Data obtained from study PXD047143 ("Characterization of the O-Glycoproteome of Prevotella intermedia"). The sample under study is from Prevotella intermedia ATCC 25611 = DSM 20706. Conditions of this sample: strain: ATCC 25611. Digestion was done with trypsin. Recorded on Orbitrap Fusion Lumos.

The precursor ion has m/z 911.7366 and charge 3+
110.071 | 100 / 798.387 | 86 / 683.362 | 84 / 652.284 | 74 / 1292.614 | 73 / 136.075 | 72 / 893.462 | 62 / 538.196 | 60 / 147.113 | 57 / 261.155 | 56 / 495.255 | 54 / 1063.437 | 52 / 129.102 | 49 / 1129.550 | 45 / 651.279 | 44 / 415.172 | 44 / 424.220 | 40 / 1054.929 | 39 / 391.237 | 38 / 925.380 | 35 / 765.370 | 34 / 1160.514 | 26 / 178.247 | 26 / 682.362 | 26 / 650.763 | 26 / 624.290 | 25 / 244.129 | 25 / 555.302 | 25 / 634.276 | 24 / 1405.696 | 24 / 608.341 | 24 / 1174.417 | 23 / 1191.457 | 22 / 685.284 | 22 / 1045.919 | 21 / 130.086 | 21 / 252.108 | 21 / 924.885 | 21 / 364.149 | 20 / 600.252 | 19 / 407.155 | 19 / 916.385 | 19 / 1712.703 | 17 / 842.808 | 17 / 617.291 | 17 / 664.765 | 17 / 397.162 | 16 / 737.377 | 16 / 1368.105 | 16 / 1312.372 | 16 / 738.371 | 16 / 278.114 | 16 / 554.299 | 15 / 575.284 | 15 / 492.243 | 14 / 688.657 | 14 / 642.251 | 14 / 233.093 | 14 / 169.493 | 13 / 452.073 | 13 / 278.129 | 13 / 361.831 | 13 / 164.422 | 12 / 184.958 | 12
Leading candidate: YNHNATENSC[Carbamidomethyl]HLYGTTFDIAYNK
Est. probability: 99%
Other candidates: none found
Calculated monoisotopic mass: 2732.1925 Da | Intensity explained: 46% | Backbone bonds with an ion: 12 of 22 | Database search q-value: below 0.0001 | Measured neutral mass: 2732.188 Da | Order not shown by the fragments: Y1-N2, N4-A5, T6-C10, G14-D18
Marked peaks:
110.071  immonium H
129.102  y1-H2O
130.086  y1-NH3
136.075  immonium Y
147.113  y1
244.129  y2-NH3
252.108  NH internal
261.155  y2
278.114  b2
364.149  TFD internal
397.162  b3-H2O
415.172  b3
424.220  y3
495.255  y4
600.252  b5
608.341  y5
1054.929  b18-NH3^2+
1063.437  b18^2+
1129.550  y10
1174.417  b10-NH3
1191.457  b10
1292.614  y11
1405.696  y12